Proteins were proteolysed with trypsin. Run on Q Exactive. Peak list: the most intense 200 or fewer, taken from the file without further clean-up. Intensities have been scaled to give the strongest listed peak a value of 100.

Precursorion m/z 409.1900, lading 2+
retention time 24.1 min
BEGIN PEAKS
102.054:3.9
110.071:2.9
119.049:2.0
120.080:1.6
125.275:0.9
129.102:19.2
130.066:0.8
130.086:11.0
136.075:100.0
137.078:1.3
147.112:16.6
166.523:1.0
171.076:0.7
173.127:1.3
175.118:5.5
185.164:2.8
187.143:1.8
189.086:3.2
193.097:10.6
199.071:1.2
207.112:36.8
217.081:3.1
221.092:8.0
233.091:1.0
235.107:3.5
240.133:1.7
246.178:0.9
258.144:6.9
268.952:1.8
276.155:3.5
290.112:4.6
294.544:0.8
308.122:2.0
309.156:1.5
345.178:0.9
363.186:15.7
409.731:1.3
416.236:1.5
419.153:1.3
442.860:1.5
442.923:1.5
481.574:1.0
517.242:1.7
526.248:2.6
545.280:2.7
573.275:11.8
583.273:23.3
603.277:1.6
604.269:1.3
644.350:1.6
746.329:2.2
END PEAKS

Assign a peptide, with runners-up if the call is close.
AYGYSEK, 0.99

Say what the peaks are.
136.075 -> imm(Y), 207.112 -> a2, 583.273 -> y5, 129.102 -> y1-H2O, 147.112 -> y1, 363.186 -> y3, 130.086 -> y1-NH3, 193.097 -> int. YG-CO, 221.092 -> int. YG, 258.144 -> y2-H2O, 290.112 -> int. GYS-H2O, 102.054 -> imm(E), 276.155 -> y2, 235.107 -> b2, 189.086 -> int. SE-CO, 217.081 -> int. SE, 526.248 -> y4, 746.329 -> y6, 308.122 -> int. GYS, 137.078 -> imm(Y) isotope, 199.071 -> int. SE-H2O, 345.178 -> y3-H2O

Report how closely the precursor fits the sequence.
Error +0.1 ppm vs. calculated m/z 409.1900.

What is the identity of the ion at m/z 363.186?
That's y3 at m/z 363.186, in other words the last 3 residues (SEK), charge 1+.